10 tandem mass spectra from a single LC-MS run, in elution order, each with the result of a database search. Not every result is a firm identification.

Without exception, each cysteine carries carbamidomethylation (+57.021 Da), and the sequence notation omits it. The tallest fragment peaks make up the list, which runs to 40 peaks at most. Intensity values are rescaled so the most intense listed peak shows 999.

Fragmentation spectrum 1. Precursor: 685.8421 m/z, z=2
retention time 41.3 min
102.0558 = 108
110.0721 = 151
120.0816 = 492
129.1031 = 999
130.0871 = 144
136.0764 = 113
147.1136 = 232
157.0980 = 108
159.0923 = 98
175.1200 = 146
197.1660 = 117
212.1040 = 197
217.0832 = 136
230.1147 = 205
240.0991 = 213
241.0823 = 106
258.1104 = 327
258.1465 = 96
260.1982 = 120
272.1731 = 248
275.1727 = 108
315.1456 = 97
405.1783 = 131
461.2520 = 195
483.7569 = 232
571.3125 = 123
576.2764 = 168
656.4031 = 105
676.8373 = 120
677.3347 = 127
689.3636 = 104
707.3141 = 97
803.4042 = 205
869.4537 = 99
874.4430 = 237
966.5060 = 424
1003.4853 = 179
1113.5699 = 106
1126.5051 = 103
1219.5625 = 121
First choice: QEFPNASHAELK - 90%
Protein match: Protein-transporting protein (SEC63, A0A1D8PSM6)
Taxon: Candida albicans
Measured neutral mass: 1369.670 Da
Order not fixed by the main ion series: Q1-E2, N5-E10
Labelled peaks: 129.1031 -> y(1)-18, 120.0816 -> F immonium, 966.5060 -> y(9), 258.1104 -> b(2), 147.1136 -> y(1), 483.7569 -> y(9)^2, 240.0991 -> b(2)-18, 230.1147 -> a(2), 212.1040 -> PN internal, 110.0721 -> H immonium, 130.0871 -> y(1)-17, 405.1783 -> b(3), 677.3347 -> p-17^2, 676.8373 -> p-18^2, 260.1982 -> y(2), 102.0558 -> E immonium, 241.0823 -> b(2)-17, 1113.5699 -> y(10), 869.4537 -> y(8)

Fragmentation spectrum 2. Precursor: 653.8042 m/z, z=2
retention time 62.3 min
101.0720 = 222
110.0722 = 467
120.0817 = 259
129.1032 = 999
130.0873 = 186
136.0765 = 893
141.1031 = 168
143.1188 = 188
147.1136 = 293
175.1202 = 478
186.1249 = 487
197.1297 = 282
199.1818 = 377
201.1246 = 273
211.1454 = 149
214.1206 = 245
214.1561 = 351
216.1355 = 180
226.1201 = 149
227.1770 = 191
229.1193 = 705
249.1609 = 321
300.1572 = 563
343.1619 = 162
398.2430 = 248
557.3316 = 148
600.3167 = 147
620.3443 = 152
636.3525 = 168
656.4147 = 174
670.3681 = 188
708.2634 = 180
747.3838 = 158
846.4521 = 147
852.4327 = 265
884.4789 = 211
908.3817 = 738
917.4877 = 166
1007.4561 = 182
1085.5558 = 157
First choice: IDAVSLEECDR - 99%
Protein match: Ribosome-interacting GTPase 2 (CAALFM_C504900CA, Q5AK43)
Taxon: Candida albicans
Measured neutral mass: 1305.594 Da
Order not fixed by the main ion series: I1-D2, S5-L6, E7-D10
Labelled peaks: 908.3817 -> y(7), 229.1193 -> b(2), 300.1572 -> b(3), 175.1202 -> y(1), 201.1246 -> a(2), 1007.4561 -> y(8), 708.2634 -> y(5)

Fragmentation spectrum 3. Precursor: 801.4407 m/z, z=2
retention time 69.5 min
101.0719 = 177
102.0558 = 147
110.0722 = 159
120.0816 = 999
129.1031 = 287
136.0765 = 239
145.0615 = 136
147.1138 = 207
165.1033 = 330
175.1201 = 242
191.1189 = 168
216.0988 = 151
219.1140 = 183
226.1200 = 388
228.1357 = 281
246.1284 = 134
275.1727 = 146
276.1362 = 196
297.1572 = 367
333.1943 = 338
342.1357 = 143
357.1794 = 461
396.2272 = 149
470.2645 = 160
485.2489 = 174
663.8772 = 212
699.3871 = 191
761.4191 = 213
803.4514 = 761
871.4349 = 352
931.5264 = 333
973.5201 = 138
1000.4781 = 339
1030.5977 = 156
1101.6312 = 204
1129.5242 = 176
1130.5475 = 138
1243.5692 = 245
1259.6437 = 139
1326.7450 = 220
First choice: FQPQAVGIGTQTVAGK - 90%
Protein match: DNA damage-inducible protein 1 (DDI1, A0A1D8PFX6)
Taxon: Candida albicans
Measured neutral mass: 1600.867 Da
Order not fixed by the main ion series: F1-Q2, P3-Q4, G7-I8, G9-V13, A14-G15
Labelled peaks: 120.0816 -> F immonium, 297.1572 -> PQA internal, 931.5264 -> y(10), 129.1031 -> y(1)-18, 228.1357 -> AVG internal, 1326.7450 -> y(14), 761.4191 -> y(8), 663.8772 -> y(14)^2, 147.1138 -> y(1), 1101.6312 -> y(12), 276.1362 -> b(2), 101.0719 -> Q immonium, 1030.5977 -> y(11), 396.2272 -> PQAV internal, 275.1727 -> y(3)

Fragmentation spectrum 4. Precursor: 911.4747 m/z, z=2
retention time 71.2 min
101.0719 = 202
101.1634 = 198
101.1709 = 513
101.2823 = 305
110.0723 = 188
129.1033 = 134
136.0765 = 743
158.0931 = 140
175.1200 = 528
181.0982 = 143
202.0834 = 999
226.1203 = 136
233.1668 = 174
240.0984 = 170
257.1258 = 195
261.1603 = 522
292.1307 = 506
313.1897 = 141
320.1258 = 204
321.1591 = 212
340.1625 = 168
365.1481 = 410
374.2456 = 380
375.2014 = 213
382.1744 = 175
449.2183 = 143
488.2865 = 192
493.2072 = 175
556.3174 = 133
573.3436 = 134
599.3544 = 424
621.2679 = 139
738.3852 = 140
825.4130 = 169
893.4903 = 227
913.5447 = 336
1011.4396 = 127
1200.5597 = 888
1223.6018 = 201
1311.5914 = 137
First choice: [+42.0106]-AAVDHSTTGEIVPQNIK - 60%
Measured neutral mass: 1820.935 Da
Labelled peaks: 599.3544 -> y(5), 374.2456 -> y(3), 101.0719 -> Q immonium, 1223.6018 -> b(12), 110.0723 -> H immonium, 129.1033 -> y(1)-18, 1011.4396 -> b(10)

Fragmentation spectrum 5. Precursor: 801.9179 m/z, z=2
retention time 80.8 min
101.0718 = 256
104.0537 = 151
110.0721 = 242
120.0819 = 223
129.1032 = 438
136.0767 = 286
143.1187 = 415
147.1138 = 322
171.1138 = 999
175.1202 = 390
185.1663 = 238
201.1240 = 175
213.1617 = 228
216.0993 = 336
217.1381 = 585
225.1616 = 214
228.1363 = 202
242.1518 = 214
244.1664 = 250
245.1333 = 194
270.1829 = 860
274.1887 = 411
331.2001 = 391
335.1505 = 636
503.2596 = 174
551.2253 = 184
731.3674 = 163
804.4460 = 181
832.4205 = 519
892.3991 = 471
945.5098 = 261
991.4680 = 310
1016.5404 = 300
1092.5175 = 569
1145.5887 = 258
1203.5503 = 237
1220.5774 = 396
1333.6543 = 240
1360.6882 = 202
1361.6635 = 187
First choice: AVVLQTVNNITDCR - 99%
Protein match: Tafazzin family protein (TAZ1, A0A1D8PIG7)
Taxon: Candida albicans
Measured neutral mass: 1601.821 Da
Order not fixed by the main ion series: A1-V2, N8-I10, T11-D12
Labelled peaks: 171.1138 -> b(2), 270.1829 -> b(3), 335.1505 -> y(2), 1092.5175 -> y(9), 892.3991 -> y(7), 143.1187 -> a(2), 1220.5774 -> y(10), 175.1202 -> y(1), 991.4680 -> y(8), 101.0718 -> Q immonium, 1333.6543 -> y(11), 185.1663 -> VL-28 internal, 1203.5503 -> y(10)-17, 213.1617 -> VL internal, 242.1518 -> LQ internal, 228.1363 -> NI internal, 551.2253 -> y(4), 201.1240 -> TV internal
Probable second peptide in the scan: MISQEAITLDNDVR, charge 2, m/z 802.90; its peaks: 245.1333 -> b(2), 274.1887 -> y(2), 503.2596 -> y(4), 731.3674 -> y(6), 832.4205 -> y(7), 945.5098 -> y(8), 1016.5404 -> y(9), 1145.5887 -> y(10)

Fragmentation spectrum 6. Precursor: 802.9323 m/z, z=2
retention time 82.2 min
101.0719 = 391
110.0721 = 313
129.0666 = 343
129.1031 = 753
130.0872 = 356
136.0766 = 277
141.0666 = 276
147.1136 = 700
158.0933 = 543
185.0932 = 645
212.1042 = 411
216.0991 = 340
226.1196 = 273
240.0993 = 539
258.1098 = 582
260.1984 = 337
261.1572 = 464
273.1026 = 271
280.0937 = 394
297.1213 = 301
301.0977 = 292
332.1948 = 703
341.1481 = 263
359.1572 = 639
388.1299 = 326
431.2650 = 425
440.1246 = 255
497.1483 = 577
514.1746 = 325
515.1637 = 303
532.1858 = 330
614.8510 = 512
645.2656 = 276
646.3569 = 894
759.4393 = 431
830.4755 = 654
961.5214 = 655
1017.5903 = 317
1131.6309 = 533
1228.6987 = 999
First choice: SSTTPNSSTIQQILK - 90%
Protein match: ATPase expression protein 2, mitochondrial (CAALFM_C306740WA, Q5ADL2)
Taxon: Candida albicans
Measured neutral mass: 1603.850 Da
Order not fixed by the main ion series: S1-T4, S7-I13
Labelled peaks: 1228.6987 -> y(11), 129.1031 -> y(1)-18, 147.1136 -> y(1), 359.1572 -> b(4)-18, 258.1098 -> b(3)-18, 1131.6309 -> y(10), 614.8510 -> y(11)^2, 101.0719 -> Q immonium, 130.0872 -> y(1)-17, 260.1984 -> y(2), 1017.5903 -> y(9)

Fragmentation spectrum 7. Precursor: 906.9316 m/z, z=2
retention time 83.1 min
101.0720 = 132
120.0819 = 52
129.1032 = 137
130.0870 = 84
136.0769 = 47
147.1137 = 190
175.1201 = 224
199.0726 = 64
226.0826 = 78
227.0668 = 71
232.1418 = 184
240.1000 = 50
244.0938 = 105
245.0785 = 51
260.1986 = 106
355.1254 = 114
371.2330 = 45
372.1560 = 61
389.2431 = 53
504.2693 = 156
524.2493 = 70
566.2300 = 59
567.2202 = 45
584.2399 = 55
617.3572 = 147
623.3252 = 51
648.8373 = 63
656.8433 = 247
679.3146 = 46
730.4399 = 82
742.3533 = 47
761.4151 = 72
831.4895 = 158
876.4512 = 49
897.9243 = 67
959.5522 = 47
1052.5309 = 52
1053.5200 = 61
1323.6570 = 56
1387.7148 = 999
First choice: ESLCGFDKDVTTLDGR - 90%
Protein match: Type II HSP40 co-chaperone (SIS1, Q59V92)
Taxon: Candida albicans
Measured neutral mass: 1811.849 Da
Order not fixed by the main ion series: E1-L3, G5-K8, V10-D14
Labelled peaks: 175.1201 -> y(1), 232.1418 -> y(2), 761.4151 -> y(7), 897.9243 -> p-18^2, 199.0726 -> b(2)-18, 1323.6570 -> y(12), 120.0819 -> F immonium, 876.4512 -> y(8), 742.3533 -> y(13)^2

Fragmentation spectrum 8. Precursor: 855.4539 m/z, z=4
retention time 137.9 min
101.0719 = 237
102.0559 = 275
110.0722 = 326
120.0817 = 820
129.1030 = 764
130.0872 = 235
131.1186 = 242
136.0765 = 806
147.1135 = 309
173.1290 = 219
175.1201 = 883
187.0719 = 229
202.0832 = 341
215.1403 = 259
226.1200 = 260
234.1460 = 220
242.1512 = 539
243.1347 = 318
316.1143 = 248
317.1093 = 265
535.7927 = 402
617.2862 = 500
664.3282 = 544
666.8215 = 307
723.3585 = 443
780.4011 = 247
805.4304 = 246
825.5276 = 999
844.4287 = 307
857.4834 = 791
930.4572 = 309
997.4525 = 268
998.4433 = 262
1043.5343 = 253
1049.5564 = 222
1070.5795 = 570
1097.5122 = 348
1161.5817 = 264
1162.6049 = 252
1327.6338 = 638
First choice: IQAHGDRENPDVLIEISEIKDQLLLEESSK - 90%
Protein match: High-affinity glucose transporter 1 (HGT1, A0A1D8PCL1)
Taxon: Candida albicans
Measured neutral mass: 3417.786 Da
Order not fixed by the main ion series: I1-Q2, A3-D11, I14-E15, I16-L23, L24-S28
Labelled peaks: 129.1030 -> y(1)-18, 242.1512 -> b(2), 617.2862 -> b(11)^2, 723.3585 -> b(13)^2, 110.0722 -> H immonium, 147.1135 -> y(1), 666.8215 -> b(12)^2, 844.4287 -> b(15)^2, 102.0559 -> E immonium, 805.4304 -> y(7), 101.0719 -> Q immonium, 130.0872 -> y(1)-17, 234.1460 -> y(2)

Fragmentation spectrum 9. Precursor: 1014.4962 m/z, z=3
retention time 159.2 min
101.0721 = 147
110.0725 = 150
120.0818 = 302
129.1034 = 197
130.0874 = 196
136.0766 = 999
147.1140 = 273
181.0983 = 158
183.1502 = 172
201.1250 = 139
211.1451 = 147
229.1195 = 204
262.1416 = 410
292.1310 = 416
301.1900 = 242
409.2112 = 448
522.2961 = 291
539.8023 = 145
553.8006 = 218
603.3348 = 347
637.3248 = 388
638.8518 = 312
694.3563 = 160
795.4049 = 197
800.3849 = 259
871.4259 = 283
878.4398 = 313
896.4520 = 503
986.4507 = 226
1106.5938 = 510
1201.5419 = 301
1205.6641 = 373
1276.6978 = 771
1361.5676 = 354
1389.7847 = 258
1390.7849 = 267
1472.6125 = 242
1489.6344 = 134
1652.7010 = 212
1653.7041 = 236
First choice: ASADIVHTTPLVAIYQCSQDAYDLFDK - 99%
Measured neutral mass: 3040.467 Da
Order not fixed by the main ion series: A1-H7, P10-L11, S18-Q19
Labelled peaks: 136.0766 -> Y immonium, 1276.6978 -> b(13), 1106.5938 -> b(11), 896.4520 -> b(9), 409.2112 -> y(3), 292.1310 -> YQ internal, 262.1416 -> y(2), 637.3248 -> y(5), 1205.6641 -> b(12), 1361.5676 -> y(11), 603.3348 -> b(12)^2, 878.4398 -> b(9)-18, 638.8518 -> b(13)^2, 120.0818 -> F immonium, 1201.5419 -> y(10), 522.2961 -> y(4), 871.4259 -> y(7), 147.1140 -> y(1), 1390.7849 -> b(14) M+1, 800.3849 -> y(6), 1389.7847 -> b(14), 1472.6125 -> y(12)-17, 1653.7041 -> y(13) M+1, 986.4507 -> y(8), 553.8006 -> b(11)^2, 1652.7010 -> y(13), 229.1195 -> DI internal, 129.1034 -> y(1)-18, 795.4049 -> b(8), 130.0874 -> y(1)-17, 183.1502 -> PL-28 internal, 694.3563 -> b(7), 110.0725 -> H immonium, 101.0721 -> Q immonium, 211.1451 -> PL internal, 201.1250 -> DI-28 internal, 1489.6344 -> y(12)

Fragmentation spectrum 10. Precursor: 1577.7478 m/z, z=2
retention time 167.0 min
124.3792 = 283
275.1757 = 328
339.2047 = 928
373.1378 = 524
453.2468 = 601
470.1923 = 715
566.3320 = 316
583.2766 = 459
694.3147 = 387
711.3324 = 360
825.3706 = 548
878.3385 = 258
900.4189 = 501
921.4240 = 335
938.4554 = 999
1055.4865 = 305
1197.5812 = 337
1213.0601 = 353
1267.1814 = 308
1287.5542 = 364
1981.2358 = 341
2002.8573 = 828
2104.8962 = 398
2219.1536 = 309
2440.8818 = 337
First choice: [+42.0106]-SENPLQNILTPSQFQQCVQFYEADQK - 90%
Protein match: Transmembrane protein (CAALFM_C500100CA, A0A1D8PMU2)
Taxon: Candida albicans
Measured neutral mass: 3153.481 Da
Order not fixed by the main ion series: S1-N3, L9-T10, P11-Q16, C17-Q19, F20-D24, Q25-K26
Labelled peaks: 938.4554 -> b(8), 339.2047 -> PLQ internal, 2002.8573 -> y(16), 470.1923 -> b(4), 453.2468 -> NPLQ internal, 825.3706 -> b(7), 373.1378 -> b(3), 900.4189 -> y(7), 583.2766 -> b(5), 694.3147 -> b(6)-17, 1287.5542 -> y(10), 711.3324 -> b(6), 921.4240 -> b(8)-17, 275.1757 -> y(2), 566.3320 -> PLQNI internal

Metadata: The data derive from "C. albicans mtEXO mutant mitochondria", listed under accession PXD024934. This one is from Candida albicans. Experimental condition: material: isolated mitochondria; extract: FASP trypsin digest. Proteins were subjected to digestion with trypsin. The fragmentation method was HCD, and the measurements were made on LTQ Orbitrap Elite.